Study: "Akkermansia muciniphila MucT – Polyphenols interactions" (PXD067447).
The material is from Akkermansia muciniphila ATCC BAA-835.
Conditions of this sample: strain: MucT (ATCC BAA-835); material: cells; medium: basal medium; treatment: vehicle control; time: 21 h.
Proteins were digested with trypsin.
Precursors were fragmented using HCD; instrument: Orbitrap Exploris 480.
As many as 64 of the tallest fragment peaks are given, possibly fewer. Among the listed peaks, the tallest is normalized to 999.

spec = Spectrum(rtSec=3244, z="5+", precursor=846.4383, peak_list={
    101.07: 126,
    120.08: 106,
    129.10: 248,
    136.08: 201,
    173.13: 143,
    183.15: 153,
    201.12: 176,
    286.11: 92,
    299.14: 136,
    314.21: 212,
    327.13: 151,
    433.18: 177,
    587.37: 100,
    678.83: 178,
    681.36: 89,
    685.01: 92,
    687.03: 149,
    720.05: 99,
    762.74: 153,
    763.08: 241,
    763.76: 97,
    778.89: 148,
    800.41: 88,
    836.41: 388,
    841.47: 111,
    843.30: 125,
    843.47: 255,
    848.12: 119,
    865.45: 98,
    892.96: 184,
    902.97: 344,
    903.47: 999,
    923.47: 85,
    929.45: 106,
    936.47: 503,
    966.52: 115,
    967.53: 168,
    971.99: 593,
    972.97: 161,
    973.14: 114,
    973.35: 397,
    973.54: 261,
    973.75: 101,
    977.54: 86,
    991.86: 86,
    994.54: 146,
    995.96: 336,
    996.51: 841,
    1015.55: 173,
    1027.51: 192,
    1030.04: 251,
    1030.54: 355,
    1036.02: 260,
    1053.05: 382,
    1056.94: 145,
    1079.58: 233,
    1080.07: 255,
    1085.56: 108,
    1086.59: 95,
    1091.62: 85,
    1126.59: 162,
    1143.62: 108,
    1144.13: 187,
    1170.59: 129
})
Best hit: YYLFGHGKPGAPVKEALTEVQASLDSLWAAVEKDAHSRS
Match confidence: 0.90
Lower-ranked matches: none close
PTMs: none
Precursor mass error: +3.8 ppm
Bond coverage: 12 of 38
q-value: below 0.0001
From protein: Phosphoglucomutase/phosphomannomutase alpha/beta/alpha domain I (Amuc_0155, B2ULV5)
Neutral mass: 4227.155 Da
Order not shown by the fragments: L3-E19, S26-L27, A29-V31, K33-S39
Peaks accounted for: 800.41 = y7; 929.45 = y8; 1170.59 = y11; 678.83 = y12 2+; 778.89 = y14 2+; 836.41 = y15 2+; 892.96 = y16 2+; 936.47 = y17 2+; 971.99 = y18 2+; 1036.02 = y19 2+; 1085.56 = y20 2+; 327.13 = b2; 1030.04 = b19 2+; 687.03 = b19 3+; 1079.58 = b20 2+; 720.05 = b20 3+; 1143.62 = b21 2+; 762.74 = b21 3+; 1027.51 = y19-NH3 2+; 299.14 = a2; 101.07 = immonium Q; 120.08 = immonium F; 136.08 = immonium Y; 763.08 = b21 3+ 13C; 1030.54 = b19 2+ 13C; 1144.13 = b21 2+ 13C